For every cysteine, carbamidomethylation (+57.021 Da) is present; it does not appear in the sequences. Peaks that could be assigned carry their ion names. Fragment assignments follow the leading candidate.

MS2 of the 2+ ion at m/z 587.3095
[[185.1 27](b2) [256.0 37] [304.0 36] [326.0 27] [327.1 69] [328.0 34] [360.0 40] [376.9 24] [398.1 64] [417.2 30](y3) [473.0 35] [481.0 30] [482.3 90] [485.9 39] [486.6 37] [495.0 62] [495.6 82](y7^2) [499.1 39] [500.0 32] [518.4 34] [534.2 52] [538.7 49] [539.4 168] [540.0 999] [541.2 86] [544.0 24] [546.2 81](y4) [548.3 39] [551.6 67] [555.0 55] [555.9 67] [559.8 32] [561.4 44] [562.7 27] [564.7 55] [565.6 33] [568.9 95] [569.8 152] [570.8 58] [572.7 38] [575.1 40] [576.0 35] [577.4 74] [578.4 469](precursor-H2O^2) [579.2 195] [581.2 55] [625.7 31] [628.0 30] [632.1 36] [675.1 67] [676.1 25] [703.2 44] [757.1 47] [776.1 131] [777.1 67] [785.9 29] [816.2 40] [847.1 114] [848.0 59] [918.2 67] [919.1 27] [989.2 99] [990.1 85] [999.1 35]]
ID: SPRRMELER
Confidence in the match: 45%
Runners-up: GQSLLEEIER, 10%; other, 45%
Another sequence also explains some of the peaks.
Measured neutral mass: 1172.604 Da

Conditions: The proteins had been digested by trypsin. For these spectra the fragmentation method was CID. Fragment m/z values are accurate only to about 0.5.